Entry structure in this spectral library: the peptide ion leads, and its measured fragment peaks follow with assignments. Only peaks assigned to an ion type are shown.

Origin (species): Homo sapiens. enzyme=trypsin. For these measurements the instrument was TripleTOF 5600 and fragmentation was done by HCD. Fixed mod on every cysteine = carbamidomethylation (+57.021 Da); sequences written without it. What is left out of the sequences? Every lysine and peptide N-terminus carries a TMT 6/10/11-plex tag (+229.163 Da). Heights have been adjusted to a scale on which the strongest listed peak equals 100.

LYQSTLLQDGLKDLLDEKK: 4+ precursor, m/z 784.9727
- 136.075/17 [Y immonium]
- 230.170/100 [cleaved tag]
- 292.130/7 [internal-YQ]
- 315.260/17 [a1]
- 343.255/32 [b1]
- 367.272/4 [y2++]
- 376.277/22 [y1]
- 431.794/20 [y3++]
- 478.324/4 [a2]
- 506.320/19 [b2]
- 602.390/9 [y6++]
- 606.382/5 [a3]
- 616.061/12 [y10+++]
- 634.381/17 [b3]
- 643.399/6 [internal-DGLK]
- 703.397/4 [b4-H2O]
- 721.413/13 [b4]
- 733.539/4 [y2]
- 804.452/11 [b5-H2O]
- 822.465/23 [b5]
- 862.581/11 [y3]
- 907.546/5 [a6]
- 917.528/4 [b6-H2O]
- 923.589/9 [y10++]
- 935.550/18 [b6]
- 967.559/5 [b13++]
- 977.607/7 [y4]
- 981.103/4 [y11++]
- 1090.686/5 [y5]
- 1101.675/4 [y13++]
- 1203.780/6 [y6]
- 1291.722/8 [b9]
- 1318.804/5 [y7]
ID confidence: 99%

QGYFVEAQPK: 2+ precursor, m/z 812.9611
- 120.081/11 [F immonium]
- 136.076/4 [Y immonium]
- 229.118/2 [internal-VE]
- 230.171/100 [cleaved tag]
- 330.235/16 [a1]
- 358.231/27 [b1]
- 368.162/7 [internal-GYF]
- 376.278/18 [y1]
- 387.259/4 [a2]
- 415.252/24 [b2]
- 473.332/48 [y2]
- 550.322/27 [a3]
- 578.318/38 [b3]
- 584.367/7 [y3-NH3]
- 697.393/19 [a4]
- 725.388/40 [b4]
- 796.462/6 [a5]
- 824.456/15 [b5]
- 900.543/2 [y6]
- 925.507/6 [a6]
- 953.498/19 [b6]
- 1024.543/7 [b7]
ID confidence: 99%

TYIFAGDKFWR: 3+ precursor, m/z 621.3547
- 120.081/28 [F immonium]
- 136.075/16 [Y immonium]
- 158.092/8 [y1-NH3]
- 159.092/11 [W immonium]
- 175.119/35 [y1]
- 230.170/100 [cleaved tag]
- 303.223/5 [a1]
- 331.218/11 [b1]
- 433.269/7 [y4++]
- 494.286/19 [b2]
- 607.366/19 [b3]
- 754.432/7 [b4]
- 825.472/6 [b5]
- 882.502/5 [b6]
- 997.518/9 [b7]
- 1108.613/5 [y7]
- 1255.680/7 [y8]
ID confidence: 90%

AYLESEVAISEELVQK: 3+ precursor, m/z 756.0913
- 136.076/6 [Y immonium]
- 173.128/5 [internal-IS-CO]
- 183.113/5 [internal-IS-H2O]
- 189.087/8 [internal-ES-CO]
- 199.071/11 [internal-ES-H2O]
- 201.123/6 [internal-IS]
- 215.139/4 [internal-LE-CO]
- 217.082/20 [internal-ES]
- 230.170/60 [cleaved tag]
- 241.082/4 [internal-EE-H2O]
- 243.134/4 [internal-LE]
- 259.093/6 [internal-EE]
- 301.207/7 [b1]
- 346.125/11 [internal-ESE]
- 376.277/56 [y1]
- 464.272/16 [b2]
- 486.323/4 [y2-H2O]
- 487.309/15 [y2-NH3]
- 504.336/52 [y2]
- 577.356/20 [b3]
- 603.405/32 [y3]
- 706.399/36 [b4]
- 716.486/13 [y4]
- 775.422/21 [b5-H2O]
- 793.436/23 [b5]
- 845.530/7 [y5]
- 894.481/16 [a6]
- 904.464/12 [b6-H2O]
- 922.472/100 [b6]
- 974.575/4 [y6]
- 1021.540/35 [b7]
- 1061.606/8 [y7]
- 1092.577/45 [b8]
- 1205.666/5 [b9]
ID confidence: 99%

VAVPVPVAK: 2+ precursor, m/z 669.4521
- 169.134/13 [internal-VP-CO]
- 197.129/10 [internal-VP]
- 230.171/100 [cleaved tag]
- 268.165/5 [internal-AVP]
- 294.182/2 [internal-PVP]
- 301.244/21 [a1]
- 329.240/39 [b1]
- 372.282/10 [a2]
- 376.277/23 [y1]
- 400.277/73 [b2]
- 447.314/23 [y2]
- 471.350/11 [a3]
- 499.346/33 [b3]
- 546.383/4 [y3]
- 596.398/3 [b4]
- 643.435/54 [y4]
- 695.469/5 [b5]
- 742.506/3 [y5]
- 839.556/15 [y6]
ID confidence: 99%